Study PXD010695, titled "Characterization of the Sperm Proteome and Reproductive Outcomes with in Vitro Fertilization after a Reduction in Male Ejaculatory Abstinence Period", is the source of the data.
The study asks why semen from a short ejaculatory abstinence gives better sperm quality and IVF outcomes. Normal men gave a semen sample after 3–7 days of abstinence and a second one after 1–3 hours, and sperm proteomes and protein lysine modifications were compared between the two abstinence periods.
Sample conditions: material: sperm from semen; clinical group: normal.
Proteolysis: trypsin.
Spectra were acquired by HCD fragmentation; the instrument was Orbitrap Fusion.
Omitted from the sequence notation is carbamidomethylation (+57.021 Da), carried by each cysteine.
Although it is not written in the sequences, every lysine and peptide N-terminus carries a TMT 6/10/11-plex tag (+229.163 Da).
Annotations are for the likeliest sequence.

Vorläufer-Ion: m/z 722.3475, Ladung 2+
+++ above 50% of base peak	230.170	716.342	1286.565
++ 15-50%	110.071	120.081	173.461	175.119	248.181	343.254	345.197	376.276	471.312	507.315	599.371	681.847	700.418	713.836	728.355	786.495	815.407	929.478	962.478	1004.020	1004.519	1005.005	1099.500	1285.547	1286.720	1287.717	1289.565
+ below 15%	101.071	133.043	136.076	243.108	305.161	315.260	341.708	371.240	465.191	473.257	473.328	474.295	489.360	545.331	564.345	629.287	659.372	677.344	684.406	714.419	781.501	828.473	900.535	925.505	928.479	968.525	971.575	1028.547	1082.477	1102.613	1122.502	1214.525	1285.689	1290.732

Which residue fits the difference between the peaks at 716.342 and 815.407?
For a gap of 99.065, the match is valine (V), with residue mass 99.068.

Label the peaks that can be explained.
* 101.071 = Imm-Q
* 120.081 = Imm-F
* 133.043 = Imm-C(cam)
* 175.119 = y1
* 230.170 = tag ion
* 305.161 = y2-17
* 345.197 = b1
* 465.191 = y3-17
* 473.257 = b2
* 629.287 = y4
* 713.836 = parent-17^2
* 716.342 = b4
* 728.355 = y5
* 815.407 = b5
* 962.478 = b6
* 1082.477 = y8-17
* 1099.500 = y8
* 1122.502 = b7

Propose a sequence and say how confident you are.
1. DQQDVFCFR, 99%

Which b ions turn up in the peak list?
b1, b2, b4, b5, b6 and b7.

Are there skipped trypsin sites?
Missed sites: 0.

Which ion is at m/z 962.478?
That peak, m/z 962.478, is b6: the first 6 residues (DQQDVF), charge 1+.